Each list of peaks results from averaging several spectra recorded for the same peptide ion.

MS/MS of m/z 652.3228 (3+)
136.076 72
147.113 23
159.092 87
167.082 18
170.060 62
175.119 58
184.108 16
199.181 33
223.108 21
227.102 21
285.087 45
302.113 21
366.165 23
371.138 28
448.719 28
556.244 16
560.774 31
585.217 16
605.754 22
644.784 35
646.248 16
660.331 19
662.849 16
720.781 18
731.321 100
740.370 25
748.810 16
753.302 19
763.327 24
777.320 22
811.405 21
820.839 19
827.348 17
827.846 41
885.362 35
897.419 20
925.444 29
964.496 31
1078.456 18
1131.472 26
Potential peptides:
#1 QMQVGGK[+71.0371]DPLVPEENDK [0.60]
Ion assignments: 147.11 -> y1, 366.17 -> y6++, 371.14 -> b3-NH3, 731.32 -> y6, 897.42 -> b8-H2O, 925.44 -> y8-H2O

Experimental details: The sample comes from Escherichia coli. Acquired with HCD fragmentation.